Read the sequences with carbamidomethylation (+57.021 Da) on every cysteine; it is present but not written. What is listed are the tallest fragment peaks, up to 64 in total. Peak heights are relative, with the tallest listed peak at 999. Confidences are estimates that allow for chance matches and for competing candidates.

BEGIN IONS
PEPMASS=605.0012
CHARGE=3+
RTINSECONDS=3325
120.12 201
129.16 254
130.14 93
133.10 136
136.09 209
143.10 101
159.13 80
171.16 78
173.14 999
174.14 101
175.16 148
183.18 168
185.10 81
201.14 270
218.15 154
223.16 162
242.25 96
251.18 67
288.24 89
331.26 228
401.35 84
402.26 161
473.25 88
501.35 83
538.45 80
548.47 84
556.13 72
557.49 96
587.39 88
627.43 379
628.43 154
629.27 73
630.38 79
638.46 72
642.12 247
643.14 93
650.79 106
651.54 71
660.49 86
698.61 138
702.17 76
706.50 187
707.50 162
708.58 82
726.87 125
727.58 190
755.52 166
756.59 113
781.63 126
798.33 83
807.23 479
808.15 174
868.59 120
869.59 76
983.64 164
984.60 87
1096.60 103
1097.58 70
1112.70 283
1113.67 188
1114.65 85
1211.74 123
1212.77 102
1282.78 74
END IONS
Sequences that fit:
- TVCGLAVEDIKPELLR, high, 99%
Molecular formula: C79H137N21O25S
Intensity explained: 51%
Cleavages seen: 13 of 15
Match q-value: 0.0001
From protein: Enoyl reductase (ER) domain-containing protein (A0A913XHW3)
Organism: Exaiptasia diaphana
Measured neutral mass: 1811.982 Da
Residues the ladder does not order: T1-V2, P12-E13
Identified fragments: y1 (175.16), y2 (288.24), y3 (401.35), y5 (627.43), y6 (755.52), y7 (868.59), y8 (983.64), y9 (1112.70), y10 (1211.74), y11 (1282.78), y11++ (642.12), y12++ (698.61), y13++ (726.87), y14++ (807.23), y14+++ (538.45), b2 (201.14), b9++ (473.25), b2-H2O (183.18), a2 (173.14), y5 13C (628.43), y7 13C (869.59), y8 13C (984.60), y9 13C (1113.67), y10 13C (1212.77)

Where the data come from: The sample comes from Exaiptasia diaphana. Proteins were cut into peptides with trypsin. MS instrument: Orbitrap Fusion Lumos | fragmentation: HCD. Fragments were measured at unit resolution, so match them within 0.5 m/z.